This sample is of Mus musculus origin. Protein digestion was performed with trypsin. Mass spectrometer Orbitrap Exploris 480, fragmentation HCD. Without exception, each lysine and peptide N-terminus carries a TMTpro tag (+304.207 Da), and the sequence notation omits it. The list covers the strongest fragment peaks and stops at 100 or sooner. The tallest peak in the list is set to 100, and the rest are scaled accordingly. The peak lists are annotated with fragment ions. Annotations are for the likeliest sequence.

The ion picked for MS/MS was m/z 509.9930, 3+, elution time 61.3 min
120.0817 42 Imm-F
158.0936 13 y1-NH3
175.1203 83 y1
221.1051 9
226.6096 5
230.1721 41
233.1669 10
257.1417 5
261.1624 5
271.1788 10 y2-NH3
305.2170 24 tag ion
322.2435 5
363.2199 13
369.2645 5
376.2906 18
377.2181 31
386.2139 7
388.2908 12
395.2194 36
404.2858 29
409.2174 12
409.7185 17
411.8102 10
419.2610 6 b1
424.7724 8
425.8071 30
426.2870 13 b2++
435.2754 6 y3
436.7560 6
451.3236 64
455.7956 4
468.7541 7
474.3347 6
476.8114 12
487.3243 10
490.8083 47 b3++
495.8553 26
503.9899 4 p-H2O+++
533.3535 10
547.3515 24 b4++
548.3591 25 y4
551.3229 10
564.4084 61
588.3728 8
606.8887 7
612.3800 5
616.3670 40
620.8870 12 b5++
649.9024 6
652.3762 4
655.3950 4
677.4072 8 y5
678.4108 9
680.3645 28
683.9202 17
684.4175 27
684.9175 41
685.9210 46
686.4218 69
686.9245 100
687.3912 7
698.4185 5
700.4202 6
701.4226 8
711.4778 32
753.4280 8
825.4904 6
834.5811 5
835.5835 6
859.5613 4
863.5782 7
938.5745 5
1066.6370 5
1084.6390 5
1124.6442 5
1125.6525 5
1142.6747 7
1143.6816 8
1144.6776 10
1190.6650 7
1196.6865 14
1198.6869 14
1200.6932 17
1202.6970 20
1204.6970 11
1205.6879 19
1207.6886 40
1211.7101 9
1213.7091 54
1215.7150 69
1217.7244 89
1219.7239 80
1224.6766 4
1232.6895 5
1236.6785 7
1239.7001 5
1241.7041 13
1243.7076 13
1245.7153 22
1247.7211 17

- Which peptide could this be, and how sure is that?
  NKEIFLR
Certainty: 98%

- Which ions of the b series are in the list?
  b1, b2, b3, b4 and b5.

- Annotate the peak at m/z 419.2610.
  What appears at m/z 419.2610 is b1, namely the first residue (N), charge 1+.

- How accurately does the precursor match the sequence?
  Theoretical m/z = 509.9883, thus error = +9.3 ppm.

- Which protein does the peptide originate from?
  Heat shock protein HSP 90-alpha (Hsp90aa1, P07901), residues 40 to 46; the same sequence is also encoded elsewhere (other genes: 2).